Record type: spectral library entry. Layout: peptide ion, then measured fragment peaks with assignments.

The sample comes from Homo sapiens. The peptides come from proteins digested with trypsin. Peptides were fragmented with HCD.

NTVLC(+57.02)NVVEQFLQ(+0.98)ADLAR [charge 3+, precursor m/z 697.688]
101.07 Th / 0.17 [imm(Q)]
102.06 Th / 0.14 [imm(E)]
120.08 Th / 1.00 [imm(F)]
129.07 Th / 0.06
129.10 Th / 0.12
130.09 Th / 0.05
136.08 Th / 0.43
147.11 Th / 0.05
175.12 Th / 0.18 [y1+]
186.12 Th / 0.04
188.10 Th / 0.08 [a2+]
199.18 Th / 0.05
201.12 Th / 0.06 [int(TV)]
211.14 Th / 0.06
216.10 Th / 0.24 [b2+]
225.04 Th / 0.05
229.12 Th / 0.12 [int(VE)]
231.11 Th / 0.04
239.09 Th / 0.13
246.16 Th / 0.05 [y2+]
249.16 Th / 0.04
258.11 Th / 0.15 [int(EQ)]
297.16 Th / 0.06 [b3-H2O+]
315.17 Th / 0.14 [b3+]
359.24 Th / 0.18 [y3+]
369.12 Th / 0.05
370.11 Th / 0.07
374.15 Th / 0.04 [int(C(+57.02)NV)]
405.21 Th / 0.06
428.25 Th / 0.06 [b4+]
441.14 Th / 0.04
461.28 Th / 0.04
474.27 Th / 0.07 [y4+]
487.23 Th / 0.05 [int(VLC(+57.02)N)]
517.27 Th / 0.05
544.24 Th / 0.05
545.30 Th / 0.28 [y5+]
554.23 Th / 0.04
586.30 Th / 0.04
617.30 Th / 0.06
656.33 Th / 0.05 [y6-H2O+]
661.30 Th / 0.05
665.34 Th / 0.04
674.35 Th / 0.48 [y6+]
677.35 Th / 0.04
679.31 Th / 0.06
685.30 Th / 0.05 [b6-NH3+]
775.46 Th / 0.07
778.38 Th / 0.05
779.39 Th / 0.13
784.37 Th / 0.08 [b7-NH3+]
787.43 Th / 0.49 [y7+]
801.39 Th / 0.20 [b7+]
875.41 Th / 0.04
892.48 Th / 0.12
904.50 Th / 0.07
934.50 Th / 0.32 [y8+]
1045.53 Th / 0.05 [y9-NH3+]
1062.56 Th / 0.16 [y9+]
1064.55 Th / 0.04
1067.57 Th / 0.04
1068.56 Th / 0.06
1191.60 Th / 0.16 [y10+]
2124.87 Th / 0.05
Certainty: very strong, 99%

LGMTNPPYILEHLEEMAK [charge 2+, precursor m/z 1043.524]
101.07 Th / 0.14
102.06 Th / 0.05 [imm(E)]
104.05 Th / 0.20 [imm(M)]
110.07 Th / 0.20 [imm(H)]
120.08 Th / 0.48
129.10 Th / 0.27 [y1-H2O+]
130.09 Th / 0.14 [y1-NH3+]
136.08 Th / 0.25 [imm(Y)]
138.06 Th / 0.14
143.12 Th / 0.05 [a2+]
147.11 Th / 0.29 [y1+]
155.08 Th / 0.05
159.09 Th / 0.17
169.10 Th / 0.05
171.11 Th / 0.06 [b2+]
175.12 Th / 0.22
183.11 Th / 0.13
183.15 Th / 0.05
185.09 Th / 0.05
185.13 Th / 0.05
187.14 Th / 0.05
201.12 Th / 0.06 [y2-NH3+]
211.14 Th / 0.07
215.10 Th / 0.05
216.10 Th / 0.13 [int(TN)]
218.15 Th / 0.06 [y2+]
223.11 Th / 0.07
227.10 Th / 0.05
228.13 Th / 0.12
258.11 Th / 0.05
272.11 Th / 0.06
276.13 Th / 0.05
278.15 Th / 0.05
302.15 Th / 0.05 [b3+]
349.19 Th / 0.11 [y3+]
454.21 Th / 0.06
472.22 Th / 0.07 [int(NPPY)]
482.21 Th / 0.18
499.23 Th / 0.12 [b5-H2O+]
500.22 Th / 0.15 [b5-NH3+]
539.33 Th / 0.17
611.31 Th / 0.06
614.30 Th / 0.05 [b6+]
628.34 Th / 0.05
702.39 Th / 0.17
712.85 Th / 0.07
736.87 Th / 0.06 [y12++]
737.37 Th / 0.12
758.38 Th / 0.07
785.40 Th / 1.00 [y13++]
808.41 Th / 0.17
857.42 Th / 0.13 [y7+]
879.44 Th / 0.07
980.49 Th / 0.13
986.46 Th / 0.13 [y8+]
1035.51 Th / 0.05
1051.53 Th / 0.05
1092.57 Th / 0.06
1099.55 Th / 0.18 [y9+]
1222.63 Th / 0.05
1267.61 Th / 0.05
1423.69 Th / 0.05
1472.74 Th / 0.39 [y12+]
1569.80 Th / 0.65 [y13+]
Certainty: very strong, 99%